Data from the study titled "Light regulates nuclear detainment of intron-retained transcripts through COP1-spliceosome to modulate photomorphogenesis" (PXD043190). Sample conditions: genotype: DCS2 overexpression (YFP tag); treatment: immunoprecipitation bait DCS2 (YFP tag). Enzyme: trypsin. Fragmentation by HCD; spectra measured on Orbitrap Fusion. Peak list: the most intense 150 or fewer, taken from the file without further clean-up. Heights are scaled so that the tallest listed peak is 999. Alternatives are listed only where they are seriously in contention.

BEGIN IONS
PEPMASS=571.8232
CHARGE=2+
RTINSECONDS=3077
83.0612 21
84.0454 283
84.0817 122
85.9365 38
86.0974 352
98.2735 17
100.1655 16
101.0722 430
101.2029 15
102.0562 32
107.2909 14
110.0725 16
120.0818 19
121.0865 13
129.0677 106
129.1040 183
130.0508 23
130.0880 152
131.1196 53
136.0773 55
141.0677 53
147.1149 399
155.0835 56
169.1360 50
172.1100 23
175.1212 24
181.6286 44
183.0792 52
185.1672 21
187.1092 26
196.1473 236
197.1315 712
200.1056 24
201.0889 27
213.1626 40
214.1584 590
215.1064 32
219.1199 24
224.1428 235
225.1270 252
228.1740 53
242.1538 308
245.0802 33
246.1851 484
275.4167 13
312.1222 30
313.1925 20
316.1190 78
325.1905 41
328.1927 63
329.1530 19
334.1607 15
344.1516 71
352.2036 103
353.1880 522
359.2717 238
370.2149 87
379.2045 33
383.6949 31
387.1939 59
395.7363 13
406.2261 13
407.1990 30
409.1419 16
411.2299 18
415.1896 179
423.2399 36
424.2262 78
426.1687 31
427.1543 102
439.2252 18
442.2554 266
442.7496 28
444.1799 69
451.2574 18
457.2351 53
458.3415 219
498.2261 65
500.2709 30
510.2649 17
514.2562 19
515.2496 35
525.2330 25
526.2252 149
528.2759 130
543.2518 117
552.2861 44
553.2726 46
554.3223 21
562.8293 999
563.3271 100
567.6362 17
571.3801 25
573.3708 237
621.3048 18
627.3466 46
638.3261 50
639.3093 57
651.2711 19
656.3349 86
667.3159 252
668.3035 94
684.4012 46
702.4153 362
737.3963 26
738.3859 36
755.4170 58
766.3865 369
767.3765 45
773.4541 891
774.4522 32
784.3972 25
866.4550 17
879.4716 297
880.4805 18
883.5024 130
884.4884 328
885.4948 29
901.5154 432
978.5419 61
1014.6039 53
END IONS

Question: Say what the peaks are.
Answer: E-H2O immonium at 84.0454 | K-NH3 immonium at 84.0817 | L/I immonium at 86.0974 | a1 at 101.0722 | E immonium at 102.0562 | y1-H2O at 129.1040 | y1-NH3 at 130.0880 | y1 at 147.1149 | QA-CO internal at 172.1100 | AE-H2O internal at 183.0792 | VI-CO internal at 185.1672 | DV-CO internal at 187.1092 | QA internal at 200.1056 | AE internal at 201.0889 | VI internal at 213.1626 | a2 at 214.1584 | DV internal at 215.1064 | b2-H2O at 224.1428 | b2-NH3 at 225.1270 | y2-H2O at 228.1740 | b2 at 242.1538 | ED internal at 245.0802 | y2 at 246.1851 | LQA internal at 313.1925 | AED internal at 316.1190 | DVI internal at 328.1927 | QAE internal at 329.1530 | EDV internal at 344.1516 | b3-H2O at 352.2036 | b3-NH3 at 353.1880 | y3 at 359.2717 | b3 at 370.2149 | AEDV internal at 415.1896 | b4-H2O at 423.2399 | b4-NH3 at 424.2262 | y8-H2O^2 at 442.2554 | y8-NH3^2 at 442.7496 | QAED internal at 444.1799 | y8^2 at 451.2574 | EDVI internal at 457.2351 | y4 at 458.3415 | b5-H2O at 552.2861 | b5-NH3 at 553.2726 | prec-H2O^2 at 562.8293 | prec-H2O^2 iso1 at 563.3271 | b6-H2O at 667.3159 | b6-NH3 at 668.3035 | y6-H2O at 684.4012 | y6 at 702.4153 | b7-H2O at 766.3865 | b7-NH3 at 767.3765 | y7 at 773.4541 | y7 iso1 at 774.4522 | b7 at 784.3972 | b8-H2O at 879.4716 | b8-H2O iso1 at 880.4805 | y8-H2O at 883.5024 | y8-NH3 at 884.4884 | y8-NH3 iso1 at 885.4948 | y8 at 901.5154 | b9-H2O at 978.5419 | y9 at 1014.6039

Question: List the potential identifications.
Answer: QLQAEDVIVK
Match confidence: high, 99%

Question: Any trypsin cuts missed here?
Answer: It has none.

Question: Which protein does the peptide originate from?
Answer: Small ribosomal subunit protein bS1c (RPS1, Q93VC7), residues 182 to 191 (shared; other genes: 2).

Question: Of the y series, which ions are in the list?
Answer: y1, y2, y3, y4, y6, y7, y8 and y9.